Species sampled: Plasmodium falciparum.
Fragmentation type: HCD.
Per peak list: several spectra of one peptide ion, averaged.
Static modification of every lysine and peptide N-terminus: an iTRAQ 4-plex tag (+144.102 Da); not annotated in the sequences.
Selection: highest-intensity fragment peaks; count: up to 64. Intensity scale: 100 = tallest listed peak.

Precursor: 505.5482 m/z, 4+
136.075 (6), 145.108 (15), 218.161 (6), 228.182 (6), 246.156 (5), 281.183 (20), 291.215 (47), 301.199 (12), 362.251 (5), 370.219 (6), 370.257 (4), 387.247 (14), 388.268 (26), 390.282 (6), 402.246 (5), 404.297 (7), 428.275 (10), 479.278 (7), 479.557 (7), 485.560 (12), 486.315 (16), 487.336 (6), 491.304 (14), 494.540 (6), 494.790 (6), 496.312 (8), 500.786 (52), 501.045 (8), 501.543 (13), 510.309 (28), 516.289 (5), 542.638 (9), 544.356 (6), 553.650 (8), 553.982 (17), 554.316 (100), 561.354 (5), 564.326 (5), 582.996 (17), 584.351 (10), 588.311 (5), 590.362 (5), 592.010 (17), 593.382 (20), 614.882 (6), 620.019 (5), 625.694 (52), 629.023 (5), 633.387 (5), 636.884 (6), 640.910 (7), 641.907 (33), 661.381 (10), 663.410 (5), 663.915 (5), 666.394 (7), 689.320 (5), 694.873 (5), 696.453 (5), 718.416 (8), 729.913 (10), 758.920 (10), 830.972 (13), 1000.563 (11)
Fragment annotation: y1 +K = 291.22, y3 +NR = 561.35, y3++ = 281.18, y7 = 1000.56, y7++ = 500.79, y8++ +K = 636.88, y9++ +Y = 718.42, y9+++ = 479.28, y11++ +PQ = 830.97, y11+++ = 554.32, y12+++ +L = 592.01, b1 +T = 246.16, b4 +LPQ = 584.35, b6++ +YK = 510.31, b10++ = 729.91, a1 = 218.16, precursor-H2O++++ = 501.05, internal KP = 370.26, internal QYK = 564.33, internal PQYK = 661.38, immonium Y = 136.08, cleaved tag = 145.11
Best hit: TLPQYKPVNENRK
How sure: 99%
PTMs: only the fixed ones
Chemical formula: C82[13C]9H151N24[15N]3O24
Intensity explained: 48%
Bond coverage: 7 of 12
Order not shown by the fragments: P3-Q4, P7-E10, N11-R12